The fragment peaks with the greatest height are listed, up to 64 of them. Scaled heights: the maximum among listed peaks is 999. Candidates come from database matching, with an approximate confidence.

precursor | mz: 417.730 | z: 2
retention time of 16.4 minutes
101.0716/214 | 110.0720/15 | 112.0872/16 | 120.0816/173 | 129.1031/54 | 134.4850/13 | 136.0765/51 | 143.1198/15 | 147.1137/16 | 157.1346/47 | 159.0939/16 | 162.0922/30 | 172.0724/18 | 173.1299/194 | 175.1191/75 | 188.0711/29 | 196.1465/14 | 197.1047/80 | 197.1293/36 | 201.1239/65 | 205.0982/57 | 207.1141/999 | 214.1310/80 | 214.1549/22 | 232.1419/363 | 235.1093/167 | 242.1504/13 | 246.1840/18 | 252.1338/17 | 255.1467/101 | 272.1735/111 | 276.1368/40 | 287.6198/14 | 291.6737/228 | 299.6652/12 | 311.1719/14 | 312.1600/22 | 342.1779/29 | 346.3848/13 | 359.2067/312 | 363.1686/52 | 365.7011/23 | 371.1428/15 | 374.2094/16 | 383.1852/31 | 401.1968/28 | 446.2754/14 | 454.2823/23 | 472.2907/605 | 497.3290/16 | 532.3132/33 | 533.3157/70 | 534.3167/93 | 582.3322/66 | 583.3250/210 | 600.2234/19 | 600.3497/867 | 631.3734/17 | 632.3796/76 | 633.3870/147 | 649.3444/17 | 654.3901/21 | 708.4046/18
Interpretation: SFQISPR, probability 99%
Modified residues: none | Matched intensity: 73% | Bond coverage: 6 of 6 | From protein: Glutamine synthetase (C3Y92_17390, A0A4P6HRP6) | Precursor neutral mass: 833.445 Da | Order taken from the database: none
Identified fragments:
m/z 101.0716: Q immonium
m/z 112.0872: R-NH3 immonium
m/z 120.0816: F immonium
m/z 173.1299: IS-CO internal
m/z 175.1191: y1
m/z 201.1239: IS internal
m/z 207.1141: a2
m/z 214.1549: QI-CO internal
m/z 235.1093: b2
m/z 242.1504: QI internal
m/z 255.1467: y2-NH3
m/z 272.1735: y2
m/z 276.1368: FQ internal
m/z 291.6737: y5-H2O 2+
m/z 342.1779: y3-NH3
m/z 359.2067: y3
m/z 363.1686: b3
m/z 365.7011: y6-NH3 2+
m/z 374.2094: y6 2+
m/z 454.2823: y4-H2O
m/z 472.2907: y4
m/z 583.3250: y5-NH3
m/z 600.3497: y5

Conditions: Sample conditions: material: cells; genotype: wild type; treatment: electron donor: ethanol; dose: 20 mM; medium: sulfate basal medium with cobalt and vitamin B12; time: mid-exponential phase. Enzyme: trypsin. Which instrument and fragmentation? Orbitrap Exploris 480 and HCD.